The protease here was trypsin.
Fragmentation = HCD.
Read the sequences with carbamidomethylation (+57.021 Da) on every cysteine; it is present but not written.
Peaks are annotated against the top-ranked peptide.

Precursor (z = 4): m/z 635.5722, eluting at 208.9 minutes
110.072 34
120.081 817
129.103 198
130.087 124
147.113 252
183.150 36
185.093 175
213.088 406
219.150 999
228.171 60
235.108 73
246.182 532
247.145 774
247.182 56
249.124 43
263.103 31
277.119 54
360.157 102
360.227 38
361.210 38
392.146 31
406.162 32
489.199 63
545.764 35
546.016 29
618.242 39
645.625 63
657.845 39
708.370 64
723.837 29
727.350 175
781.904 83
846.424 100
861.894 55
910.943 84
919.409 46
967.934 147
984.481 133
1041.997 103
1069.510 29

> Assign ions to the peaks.
110.072 -> H immonium, 120.081 -> F immonium, 129.103 -> y1-H2O, 130.087 -> y1-NH3, 147.113 -> y1, 185.093 -> int PD-CO, 213.088 -> int PD, 219.150 -> a2, 228.171 -> y2-H2O, 235.108 -> int DF-CO, 246.182 -> y2, 247.145 -> b2, 249.124 -> int FT, 263.103 -> int DF, 277.119 -> int FE, 360.157 -> int PDF, 360.227 -> b3, 361.210 -> y3, 392.146 -> int DFE, 406.162 -> int FEE, 489.199 -> int PDFE, 545.764 -> y18⁴⁺, 546.016 -> y18⁴⁺ M+1, 618.242 -> int PDFEE, 657.845 -> y11²⁺, 708.370 -> y12²⁺, 727.350 -> y18³⁺, 781.904 -> y13²⁺, 846.424 -> y14²⁺, 910.943 -> y15²⁺, 984.481 -> y16²⁺, 1041.997 -> y17²⁺

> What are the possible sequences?
FVIPDFEEFTGHVDRIFEDVK
Est. probability: 99%
Runners-up: n/a